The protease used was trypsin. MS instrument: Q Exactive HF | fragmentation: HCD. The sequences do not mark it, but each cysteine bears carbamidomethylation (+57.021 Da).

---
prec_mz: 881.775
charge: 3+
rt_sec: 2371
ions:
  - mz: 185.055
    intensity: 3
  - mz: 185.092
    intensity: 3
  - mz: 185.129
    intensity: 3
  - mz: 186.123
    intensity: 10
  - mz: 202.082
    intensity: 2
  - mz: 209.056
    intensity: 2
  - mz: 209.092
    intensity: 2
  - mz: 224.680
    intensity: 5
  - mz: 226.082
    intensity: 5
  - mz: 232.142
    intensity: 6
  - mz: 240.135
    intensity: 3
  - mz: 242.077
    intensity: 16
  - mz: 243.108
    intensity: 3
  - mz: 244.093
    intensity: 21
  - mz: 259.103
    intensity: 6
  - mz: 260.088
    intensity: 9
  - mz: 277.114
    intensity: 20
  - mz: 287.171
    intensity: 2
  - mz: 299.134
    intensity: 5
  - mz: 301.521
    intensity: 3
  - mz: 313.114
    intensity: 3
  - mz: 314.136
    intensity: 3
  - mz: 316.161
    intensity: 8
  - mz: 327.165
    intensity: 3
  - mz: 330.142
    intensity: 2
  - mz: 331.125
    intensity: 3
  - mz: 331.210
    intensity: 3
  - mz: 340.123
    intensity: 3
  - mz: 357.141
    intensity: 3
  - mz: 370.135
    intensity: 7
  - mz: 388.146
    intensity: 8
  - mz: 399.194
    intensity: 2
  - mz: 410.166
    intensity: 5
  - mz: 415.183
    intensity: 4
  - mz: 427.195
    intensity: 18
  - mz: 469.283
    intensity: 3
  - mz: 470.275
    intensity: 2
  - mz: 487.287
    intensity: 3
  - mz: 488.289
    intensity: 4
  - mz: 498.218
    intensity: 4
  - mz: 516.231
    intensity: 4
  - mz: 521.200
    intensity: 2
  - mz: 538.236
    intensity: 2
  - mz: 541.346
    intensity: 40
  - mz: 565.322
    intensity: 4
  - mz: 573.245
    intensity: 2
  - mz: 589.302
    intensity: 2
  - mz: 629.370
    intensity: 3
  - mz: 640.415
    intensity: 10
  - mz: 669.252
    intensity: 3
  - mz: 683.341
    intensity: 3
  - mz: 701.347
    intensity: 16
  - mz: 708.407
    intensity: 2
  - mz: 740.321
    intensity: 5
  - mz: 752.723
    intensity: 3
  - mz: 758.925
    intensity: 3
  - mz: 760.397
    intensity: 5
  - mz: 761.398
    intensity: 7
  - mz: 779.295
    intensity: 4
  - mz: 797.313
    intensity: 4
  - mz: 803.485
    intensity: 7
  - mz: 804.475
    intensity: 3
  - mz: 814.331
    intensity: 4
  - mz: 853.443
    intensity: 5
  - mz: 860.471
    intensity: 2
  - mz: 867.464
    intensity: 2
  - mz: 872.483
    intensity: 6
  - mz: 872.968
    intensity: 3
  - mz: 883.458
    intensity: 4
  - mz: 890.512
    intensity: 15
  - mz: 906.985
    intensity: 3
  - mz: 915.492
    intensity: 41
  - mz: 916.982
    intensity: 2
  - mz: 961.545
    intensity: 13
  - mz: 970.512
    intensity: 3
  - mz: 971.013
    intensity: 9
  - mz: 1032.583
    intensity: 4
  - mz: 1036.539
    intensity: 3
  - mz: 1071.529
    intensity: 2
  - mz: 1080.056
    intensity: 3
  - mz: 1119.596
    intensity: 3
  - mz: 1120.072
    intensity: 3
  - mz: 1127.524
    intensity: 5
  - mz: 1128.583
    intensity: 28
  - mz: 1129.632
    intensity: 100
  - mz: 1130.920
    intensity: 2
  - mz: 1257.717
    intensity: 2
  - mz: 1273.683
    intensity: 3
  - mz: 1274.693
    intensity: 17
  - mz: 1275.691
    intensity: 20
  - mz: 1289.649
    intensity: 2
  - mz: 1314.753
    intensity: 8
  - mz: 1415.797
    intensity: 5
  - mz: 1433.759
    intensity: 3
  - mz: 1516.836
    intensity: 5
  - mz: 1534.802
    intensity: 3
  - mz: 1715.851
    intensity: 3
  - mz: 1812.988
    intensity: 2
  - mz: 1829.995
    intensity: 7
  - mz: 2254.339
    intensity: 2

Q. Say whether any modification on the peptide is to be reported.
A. No reportable modification.

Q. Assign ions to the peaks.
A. 232.142 -> y2+ +GR, 331.210 -> y3+ +V, 541.346 -> y5+ +PL, 640.415 -> y6+ +V, 803.485 -> y7+ +Y, 890.512 -> y8+ +S, 961.545 -> y9+ +A, 1032.583 -> y10+ +A, 1129.632 -> y11+ +P, 565.322 -> y11++, 1257.717 -> y12+ +K, 629.370 -> y12++, 1314.753 -> y13+ +G, 1415.797 -> y14+ +T, 708.407 -> y14++, 1516.836 -> y15+ +T, 758.925 -> y15++, 915.492 -> y18++ +PTD, 1036.539 -> y20++ +NQ, 1080.056 -> y21++ +S, 1128.583 -> y22++ +P, 260.088 -> b3+ +GSD, 388.146 -> b4+ +Q, 814.331 -> b8+, 906.985 -> y18-NH3++, 970.512 -> y19-H2O++, 971.013 -> y19-NH3++, 1120.072 -> y22-NH3++, 242.077 -> b3-H2O+, 370.135 -> b4-H2O+, 669.252 -> b7-NH3+, 797.313 -> b8-NH3+, 185.092 -> internal PS, 186.123 -> internal GK, 202.082 -> internal SN, 240.135 -> internal PAA, 243.108 -> internal NQ, 244.093 -> internal DQ, 287.171 -> internal TGK, 299.134 -> internal PSN, 313.114 -> internal SDQ-H2O, 314.136 -> internal PTD, 327.165 -> internal QPT, 330.142 -> internal SNQ, 331.125 -> internal SDQ, 415.183 -> internal PTDT, 427.195 -> internal QPSN, 516.231 -> internal PTDTT, 589.302 -> internal PAASYV

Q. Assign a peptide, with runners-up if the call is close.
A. {"GSDQPSNQPTDTTGKPAASYVPLVGR": "confident, 99%"}